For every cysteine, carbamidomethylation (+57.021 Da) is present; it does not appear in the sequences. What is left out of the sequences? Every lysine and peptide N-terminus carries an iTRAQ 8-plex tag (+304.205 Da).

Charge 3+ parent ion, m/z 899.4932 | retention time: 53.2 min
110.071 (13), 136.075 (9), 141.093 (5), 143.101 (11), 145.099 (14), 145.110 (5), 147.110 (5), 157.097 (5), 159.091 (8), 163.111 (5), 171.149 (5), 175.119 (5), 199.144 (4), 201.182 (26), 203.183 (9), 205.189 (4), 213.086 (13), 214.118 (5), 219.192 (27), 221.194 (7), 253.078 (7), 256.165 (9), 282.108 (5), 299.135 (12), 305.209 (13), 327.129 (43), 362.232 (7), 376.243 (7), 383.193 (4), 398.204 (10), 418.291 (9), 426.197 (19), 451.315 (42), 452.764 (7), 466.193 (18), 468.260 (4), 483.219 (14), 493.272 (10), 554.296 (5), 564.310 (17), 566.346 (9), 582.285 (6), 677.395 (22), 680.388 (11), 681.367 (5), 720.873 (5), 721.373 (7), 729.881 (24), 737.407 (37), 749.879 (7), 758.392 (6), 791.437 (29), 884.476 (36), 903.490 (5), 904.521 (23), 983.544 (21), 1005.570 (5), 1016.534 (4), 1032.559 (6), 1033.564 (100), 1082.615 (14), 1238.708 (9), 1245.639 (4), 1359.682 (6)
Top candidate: GMALNLEPDNVGVVVFGNDK 99%
Elemental formula: C105[13C]14H194N30[15N]2O36S
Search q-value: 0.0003
Measured neutral mass: 2695.458 Da
Order not shown by the fragments: P8-D9, G12-V13
Peak assignments:
110.071 13 ?
136.075 9 ?
141.093 5 ?
143.101 11 ?
145.099 14 ?
145.110 5 ?
147.110 5 ?
157.097 5 int. VG
159.091 8 ?
163.111 5 ?
171.149 5 int. VV-28
175.119 5 ?
199.144 4 int. VV
201.182 26 ?
203.183 9 ?
205.189 4 ?
213.086 13 int. PD
214.118 5 int. NV
219.192 27 ?
221.194 7 ?
253.078 7 ?
256.165 9 int. VGV
282.108 5 ?
299.135 12 ?
305.209 13 ?
327.129 43 int. PDN
362.232 7 b1
376.243 7 ?
383.193 4 ?
398.204 10 ?
418.291 9 ?
426.197 19 int. PDNV
451.315 42 y1
452.764 7 ?
466.193 18 ?
468.260 4 ?
483.219 14 int. PDNVG
493.272 10 b2
554.296 5 ?
564.310 17 b3
566.346 9 y2
582.285 6 int. PDNVGV
677.395 22 b4
680.388 11 y3
681.367 5 ?
720.873 5 ?
721.373 7 ?
729.881 24 ?
737.407 37 y4
749.879 7 ?
758.392 6 ?
791.437 29 b5
884.476 36 y5
903.490 5 ?
904.521 23 b6
983.544 21 y6
1005.570 5 a7
1016.534 4 b7-17
1032.559 6 ?
1033.564 100 b7
1082.615 14 y7
1238.708 9 y9
1245.639 4 b9
1359.682 6 b10

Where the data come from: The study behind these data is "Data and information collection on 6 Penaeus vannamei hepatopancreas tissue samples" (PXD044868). Source species: Penaeus vannamei. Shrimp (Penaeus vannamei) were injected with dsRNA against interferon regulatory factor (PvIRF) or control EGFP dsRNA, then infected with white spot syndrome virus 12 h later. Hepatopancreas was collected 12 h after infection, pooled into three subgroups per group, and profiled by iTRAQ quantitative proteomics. Hepatopancreas protein extraction, iTRAQ labelling of pooled subgroups (3 per group), LC-MS/MS on a Q Exactive HF. Sample conditions: material: hepatopancreas; treatment: white spot syndrome virus infection; time: 12 h post infection. The sample was digested using trypsin. MS used: Q Exactive HF.